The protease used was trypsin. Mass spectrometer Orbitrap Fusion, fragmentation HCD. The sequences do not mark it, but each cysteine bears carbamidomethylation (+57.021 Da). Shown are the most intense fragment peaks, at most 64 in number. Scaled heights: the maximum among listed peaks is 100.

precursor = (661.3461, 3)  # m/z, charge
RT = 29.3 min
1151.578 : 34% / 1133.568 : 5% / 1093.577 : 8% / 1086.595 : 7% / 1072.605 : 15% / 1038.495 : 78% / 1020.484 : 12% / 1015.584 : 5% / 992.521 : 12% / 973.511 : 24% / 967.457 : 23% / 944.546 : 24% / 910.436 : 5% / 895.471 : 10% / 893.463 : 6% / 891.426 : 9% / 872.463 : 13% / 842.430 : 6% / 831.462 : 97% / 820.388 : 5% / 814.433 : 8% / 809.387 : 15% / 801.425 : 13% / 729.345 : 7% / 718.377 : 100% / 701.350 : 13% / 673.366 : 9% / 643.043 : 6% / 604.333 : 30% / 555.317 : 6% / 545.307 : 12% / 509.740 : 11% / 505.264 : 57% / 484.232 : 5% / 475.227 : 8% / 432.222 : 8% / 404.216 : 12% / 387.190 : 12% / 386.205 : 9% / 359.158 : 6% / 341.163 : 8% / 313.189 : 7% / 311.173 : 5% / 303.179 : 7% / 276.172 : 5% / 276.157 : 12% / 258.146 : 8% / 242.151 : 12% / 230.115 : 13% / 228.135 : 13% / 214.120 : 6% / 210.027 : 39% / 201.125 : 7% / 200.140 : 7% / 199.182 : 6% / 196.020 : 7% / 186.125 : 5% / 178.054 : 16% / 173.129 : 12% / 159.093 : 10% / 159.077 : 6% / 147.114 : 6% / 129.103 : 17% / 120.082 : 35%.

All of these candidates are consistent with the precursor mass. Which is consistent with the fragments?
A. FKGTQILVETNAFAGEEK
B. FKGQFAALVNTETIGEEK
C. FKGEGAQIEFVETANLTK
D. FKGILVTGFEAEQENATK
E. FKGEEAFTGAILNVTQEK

E, sequence FKGEEAFTGAILNVTQEK.

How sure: 99%
Ion assignments: 147.114 -> y1; 276.157 -> y2; 404.216 -> y3; 505.264 -> y4; 604.333 -> y5; 718.377 -> y6; 831.462 -> y7; 944.546 -> y8; 1015.584 -> y9; 1072.605 -> y10; 276.172 -> b2; 809.387 -> b7; 910.436 -> b8; 967.457 -> b9; 484.232 -> b9++; 1038.495 -> b10; 1151.578 -> b11; 129.103 -> y1-H2O; 258.146 -> y2-H2O; 386.205 -> y3-H2O; 387.190 -> y3-NH3; 701.350 -> y6-NH3; 814.433 -> y7-NH3; 475.227 -> b9-H2O++; 1020.484 -> b10-H2O; 1133.568 -> b11-H2O; 159.077 -> int(TG); 173.129 -> int(VT-CO); 186.125 -> int(KG); 200.140 -> int(LN-CO); 201.125 -> int(VT); 214.120 -> int(NV); 228.135 -> int(LN); 230.115 -> int(TQ); 242.151 -> int(GAI); 359.158 -> int(TQE); 120.082 -> imm F